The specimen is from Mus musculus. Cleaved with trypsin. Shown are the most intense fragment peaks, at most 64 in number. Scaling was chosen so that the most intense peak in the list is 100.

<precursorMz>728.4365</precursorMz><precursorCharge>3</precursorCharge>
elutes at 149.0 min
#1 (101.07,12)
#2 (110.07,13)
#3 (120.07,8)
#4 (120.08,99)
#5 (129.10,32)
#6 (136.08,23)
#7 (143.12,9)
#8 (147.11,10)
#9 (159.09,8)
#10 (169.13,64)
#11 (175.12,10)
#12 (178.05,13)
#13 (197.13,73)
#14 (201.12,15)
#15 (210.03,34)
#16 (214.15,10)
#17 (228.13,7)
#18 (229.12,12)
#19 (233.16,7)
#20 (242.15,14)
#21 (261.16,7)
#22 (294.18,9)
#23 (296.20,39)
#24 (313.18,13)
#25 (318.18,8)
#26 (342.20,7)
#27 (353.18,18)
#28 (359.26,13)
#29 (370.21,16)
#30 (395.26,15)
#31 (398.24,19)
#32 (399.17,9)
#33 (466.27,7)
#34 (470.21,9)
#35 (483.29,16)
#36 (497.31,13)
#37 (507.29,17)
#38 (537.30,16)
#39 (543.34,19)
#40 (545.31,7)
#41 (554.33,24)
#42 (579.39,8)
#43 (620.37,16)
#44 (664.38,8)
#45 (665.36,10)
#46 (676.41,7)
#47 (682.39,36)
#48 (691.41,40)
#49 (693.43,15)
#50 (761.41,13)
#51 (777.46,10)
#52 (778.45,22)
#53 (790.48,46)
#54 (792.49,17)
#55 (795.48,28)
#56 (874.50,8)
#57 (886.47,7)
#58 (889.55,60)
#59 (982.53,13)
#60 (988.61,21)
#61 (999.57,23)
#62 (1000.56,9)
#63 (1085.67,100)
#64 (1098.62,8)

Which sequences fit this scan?
QIQIAQLFGVPVVVALNVFK [firm, 99%]

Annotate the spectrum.
a1 at 101.07 | imm. F at 120.08 | y1-H2O at 129.10 | y1 at 147.11 | y3++ at 197.13 | a2 at 214.15 | int LN at 228.13 | int LF-CO at 233.16 | b2 at 242.15 | int LF at 261.16 | y2 at 294.18 | int VPV at 296.20 | int QIA at 313.18 | int LFG at 318.18 | b3-NH3 at 353.18 | b3 at 370.21 | int VPVV at 395.26 | int VALN at 398.24 | b4-NH3 at 466.27 | b4 at 483.29 | y4 at 507.29 | b5-NH3 at 537.30 | y10++ at 543.34 | b5 at 554.33 | int PVVVAL at 579.39 | y5 at 620.37 | b6-H2O at 664.38 | b6-NH3 at 665.36 | b6 at 682.39 | y6 at 691.41 | b7-H2O at 777.46 | b7-NH3 at 778.45 | y7 at 790.48 | b7 at 795.48 | y8 at 889.55 | b9-NH3 at 982.53 | y9 at 988.61 | b9 at 999.57 | y10 at 1085.67

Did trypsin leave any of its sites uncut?
There are none.

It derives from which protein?
Monofunctional C1-tetrahydrofolate synthase, mitochondrial (Mthfd1l, Q3V3R1), residues 783 to 802.

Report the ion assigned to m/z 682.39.
m/z 682.39 is labelled b6, which refers to the first 6 residues (QIQIAQ), charge 1+.

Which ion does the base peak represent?
At m/z 1085.67 the ion is y10, which denotes the last 10 residues (PVVVALNVFK), charge 1+.